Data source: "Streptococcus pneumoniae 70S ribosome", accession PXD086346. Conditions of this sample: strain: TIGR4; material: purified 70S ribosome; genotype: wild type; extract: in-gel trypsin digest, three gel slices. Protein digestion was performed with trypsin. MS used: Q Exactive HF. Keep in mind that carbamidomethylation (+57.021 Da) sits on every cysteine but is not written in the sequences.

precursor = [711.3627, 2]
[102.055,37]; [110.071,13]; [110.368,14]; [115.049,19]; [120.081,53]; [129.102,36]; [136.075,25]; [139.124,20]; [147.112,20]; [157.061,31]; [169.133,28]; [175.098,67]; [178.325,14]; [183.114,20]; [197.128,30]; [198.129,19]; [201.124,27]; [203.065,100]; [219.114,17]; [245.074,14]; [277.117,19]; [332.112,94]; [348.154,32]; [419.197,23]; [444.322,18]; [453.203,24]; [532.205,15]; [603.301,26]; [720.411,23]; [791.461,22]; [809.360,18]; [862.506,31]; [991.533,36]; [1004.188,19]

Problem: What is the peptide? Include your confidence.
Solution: SDEVEAAFEALIK [firm, 99%]

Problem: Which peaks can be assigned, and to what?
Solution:
ion	m/z
E immonium	102.055
F immonium	120.081
y1-H2O	129.102
y1	147.112
b2	203.065
b3	332.112
int AFE	348.154
y4	444.322
y6	720.411
y7	791.461
y8	862.506
y9	991.533

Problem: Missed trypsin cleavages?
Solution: Zero.

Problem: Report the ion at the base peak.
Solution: m/z 203.065, ion b2, the first 2 residues (SD), charge 1+.